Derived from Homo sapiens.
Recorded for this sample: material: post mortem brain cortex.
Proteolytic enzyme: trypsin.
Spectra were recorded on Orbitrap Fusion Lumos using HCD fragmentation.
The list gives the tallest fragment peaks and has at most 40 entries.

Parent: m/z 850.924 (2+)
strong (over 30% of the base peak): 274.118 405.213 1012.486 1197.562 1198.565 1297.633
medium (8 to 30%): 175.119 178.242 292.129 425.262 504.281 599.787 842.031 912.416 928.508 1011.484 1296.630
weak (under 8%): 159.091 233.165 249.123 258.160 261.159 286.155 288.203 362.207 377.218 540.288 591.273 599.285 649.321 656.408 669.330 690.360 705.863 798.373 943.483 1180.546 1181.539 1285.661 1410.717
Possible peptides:
1. (carb)-TFLVWVNEEDHLR, probability 0.90
Modifications: carbamylation on the N-terminus
Formula: C77H113N21O23
Matched intensity: 64%
Cleavages seen: 11 of 12
Source protein: Creatine kinase B-type (CKB, P12277)
Peak assignments: 159.09 (imm. W) | 175.12 (y1) | 233.17 (internal-FL-CO) | 258.16 (internal-VW-CO) | 261.16 (internal-FL) | 274.12 (b2-H2O) | 286.16 (internal-VW) | 288.20 (y2) | 292.13 (b2) | 377.22 (a3) | 405.21 (b3) | 425.26 (y3) | 504.28 (b4) | 540.29 (y4) | 599.29 (y9++) | 669.33 (y5) | 690.36 (b5) | 798.37 (y6) | 912.42 (y7) | 1011.48 (y8) | 1012.49 (y8 isotope) | 1180.55 (y9-NH3) | 1197.56 (y9) | 1296.63 (y10)